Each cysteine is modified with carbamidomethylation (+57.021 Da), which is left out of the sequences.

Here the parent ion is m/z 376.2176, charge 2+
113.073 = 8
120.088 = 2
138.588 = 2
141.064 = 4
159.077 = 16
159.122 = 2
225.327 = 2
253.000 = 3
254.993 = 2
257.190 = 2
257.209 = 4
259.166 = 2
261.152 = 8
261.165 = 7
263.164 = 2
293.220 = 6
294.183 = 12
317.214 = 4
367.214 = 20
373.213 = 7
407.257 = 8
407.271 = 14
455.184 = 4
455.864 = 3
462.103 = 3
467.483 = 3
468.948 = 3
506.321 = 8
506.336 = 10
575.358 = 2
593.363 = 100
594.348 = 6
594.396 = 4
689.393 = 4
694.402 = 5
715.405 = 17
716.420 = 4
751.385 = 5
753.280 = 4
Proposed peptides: {"GTSVLFK": "99%"}
Mods: none | Chemical formula: C35H58N8O10 | Precursor mass error: -9.2 ppm | Share of listed intensity explained: 57% | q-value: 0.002 | Precursor neutral mass: 750.421 Da
Assigned peaks: y5 at 593.363 | precursor-H2O(2+) at 367.214 | b2 at 159.077 | y3 at 407.271 | y2 at 294.183 | y4 at 506.336 | y6 at 694.402 | b2-H2O at 141.064 | y5-H2O at 575.358

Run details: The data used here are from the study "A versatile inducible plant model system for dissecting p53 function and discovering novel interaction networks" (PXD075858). The origin of the sample is Arabidopsis thaliana. Sample conditions: genotype: XVE:p53 transgenic (inducible human p53); material: root culture; time: 24 h; medium: liquid Gamborg B5; extract: anti-p53 immunoprecipitation. Digested with trypsin. Source instrument: TripleTOF 6600.